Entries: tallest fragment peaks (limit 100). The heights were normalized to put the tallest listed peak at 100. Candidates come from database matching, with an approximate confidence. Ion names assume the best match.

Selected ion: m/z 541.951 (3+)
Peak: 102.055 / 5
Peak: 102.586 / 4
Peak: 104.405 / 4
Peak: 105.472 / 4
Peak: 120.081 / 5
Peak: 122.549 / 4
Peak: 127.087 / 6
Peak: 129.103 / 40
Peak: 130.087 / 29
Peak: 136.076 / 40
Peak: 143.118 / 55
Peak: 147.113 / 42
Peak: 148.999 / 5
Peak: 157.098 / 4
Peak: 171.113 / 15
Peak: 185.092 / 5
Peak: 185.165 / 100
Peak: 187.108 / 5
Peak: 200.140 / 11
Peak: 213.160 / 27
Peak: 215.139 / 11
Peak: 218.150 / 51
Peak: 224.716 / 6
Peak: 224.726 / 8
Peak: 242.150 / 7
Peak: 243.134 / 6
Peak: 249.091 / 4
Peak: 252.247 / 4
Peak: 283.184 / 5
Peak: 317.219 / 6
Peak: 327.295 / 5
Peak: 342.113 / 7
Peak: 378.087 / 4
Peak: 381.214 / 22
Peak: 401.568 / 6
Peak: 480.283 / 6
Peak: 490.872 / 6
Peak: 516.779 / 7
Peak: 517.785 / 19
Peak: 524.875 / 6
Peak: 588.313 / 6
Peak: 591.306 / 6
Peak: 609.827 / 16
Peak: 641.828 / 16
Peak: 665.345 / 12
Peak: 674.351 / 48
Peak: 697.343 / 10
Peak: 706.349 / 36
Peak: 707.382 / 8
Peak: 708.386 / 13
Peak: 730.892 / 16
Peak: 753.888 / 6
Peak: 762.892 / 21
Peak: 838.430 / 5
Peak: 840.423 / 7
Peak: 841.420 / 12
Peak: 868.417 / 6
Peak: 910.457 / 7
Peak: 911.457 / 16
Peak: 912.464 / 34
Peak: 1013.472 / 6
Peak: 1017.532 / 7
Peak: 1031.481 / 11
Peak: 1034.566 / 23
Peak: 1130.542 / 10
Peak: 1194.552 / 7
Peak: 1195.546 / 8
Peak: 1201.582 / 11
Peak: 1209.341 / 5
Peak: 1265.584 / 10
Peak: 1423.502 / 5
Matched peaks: 147.113 y1 +K, 218.150 y2 +A, 381.214 y3 +Y, 480.283 y4 +V, 1034.566 y9, 517.785 y9^2, 591.306 y10^2 +M(ox), 641.828 y11^2 +T, 706.349 y12^2 +E, 762.892 y13^2 +L, 213.160 b2 +VL, 129.103 y1-H2O, 130.087 y1-NH3, 200.140 y2-H2O, 1017.532 y9-NH3, 609.827 y11-CH4SO^2, 674.351 y12-CH4SO^2, 697.343 y12-H2O^2, 730.892 y13-CH4SO^2, 753.888 y13-H2O^2, 185.165 a2, 215.139 internal LE-CO, 243.134 internal LE, 249.091 internal TM(ox), 102.055 imm E, 136.076 imm Y
Top candidate: VLETM(ox)PTRAEVYAK
Confidence: 99%
Theoretical neutral mass: 1622.8338 Da; Matched intensity: 61%; Backbone bonds with an ion: 9 of 13; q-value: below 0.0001; Measured neutral mass: 1622.831 Da; Residues whose order the peaks leave open: P6-E10

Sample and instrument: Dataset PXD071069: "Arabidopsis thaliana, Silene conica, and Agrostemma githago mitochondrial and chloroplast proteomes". Experimental condition: organism: Arabidopsis thaliana; strain: Col-0; material: purified chloroplasts from rosette leaves; time: about 9 weeks after sowing; medium: potting mix, short day (10 h light); extract: PreOmics iST lysis, S-trap tryptic digest. Enzymatic digestion was performed using trypsin. Instrument: Q Exactive HF, HCD.